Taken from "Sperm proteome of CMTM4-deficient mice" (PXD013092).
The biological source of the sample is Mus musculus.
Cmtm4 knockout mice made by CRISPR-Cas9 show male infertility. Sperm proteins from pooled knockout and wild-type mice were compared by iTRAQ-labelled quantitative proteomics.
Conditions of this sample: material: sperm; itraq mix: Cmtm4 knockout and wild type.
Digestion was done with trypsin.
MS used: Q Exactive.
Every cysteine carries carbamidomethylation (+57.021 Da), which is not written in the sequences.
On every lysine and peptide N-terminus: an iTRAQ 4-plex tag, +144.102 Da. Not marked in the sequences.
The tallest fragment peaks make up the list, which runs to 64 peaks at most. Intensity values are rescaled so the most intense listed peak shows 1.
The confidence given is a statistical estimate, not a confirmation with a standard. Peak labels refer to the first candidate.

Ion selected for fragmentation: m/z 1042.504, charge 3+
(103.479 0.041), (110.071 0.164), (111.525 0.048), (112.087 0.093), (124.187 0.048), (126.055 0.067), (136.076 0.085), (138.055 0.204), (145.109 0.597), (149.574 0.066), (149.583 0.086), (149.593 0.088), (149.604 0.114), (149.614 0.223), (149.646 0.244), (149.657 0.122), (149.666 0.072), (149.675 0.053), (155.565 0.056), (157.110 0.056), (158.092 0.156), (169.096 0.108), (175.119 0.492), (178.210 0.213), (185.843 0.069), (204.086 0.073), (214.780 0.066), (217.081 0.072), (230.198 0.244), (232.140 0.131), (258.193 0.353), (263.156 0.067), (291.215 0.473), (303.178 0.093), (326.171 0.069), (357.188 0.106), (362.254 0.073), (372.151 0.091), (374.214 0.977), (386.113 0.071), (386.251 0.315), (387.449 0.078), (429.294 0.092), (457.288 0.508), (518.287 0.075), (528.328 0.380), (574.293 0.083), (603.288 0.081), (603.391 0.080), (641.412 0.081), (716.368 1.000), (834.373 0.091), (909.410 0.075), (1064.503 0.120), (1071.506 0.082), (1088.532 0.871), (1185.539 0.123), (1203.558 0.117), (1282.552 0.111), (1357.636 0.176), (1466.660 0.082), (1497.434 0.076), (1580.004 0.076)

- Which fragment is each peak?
  175.119 -> y1 +R, 232.140 -> y2 +G, 303.178 -> y3 +A, 374.214 -> y4 +A, 603.288 -> y7 +GGD, 716.368 -> y8 +L, 1088.532 -> y12, 1203.558 -> y13 +N[Deamidated], 1357.636 -> y15 +PG, 1185.539 -> y25^2, 258.193 -> b1 +L, 386.251 -> b2 +Q, 457.288 -> b3 +A, 528.328 -> b4 +A, 641.412 -> b5 +L, 157.110 -> y1-H2O, 158.092 -> y1-NH3, 357.188 -> y4-NH3, 1071.506 -> y12-NH3, 230.198 -> a1, 429.294 -> a3, 169.096 -> PA internal, 372.151 -> NEAG internal, 112.087 -> imm R-NH3, 145.109 -> cleaved tag

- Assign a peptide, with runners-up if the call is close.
  LQAALDNEAGGRPAMEPGN[Deamidated]GSLDLGGDAAGR [high, 99%]

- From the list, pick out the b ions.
  b1, b2, b3, b4 and b5.

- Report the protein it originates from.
  Heterogeneous nuclear ribonucleoprotein U (Hnrnpu, Q8VEK3), residues 38 to 68.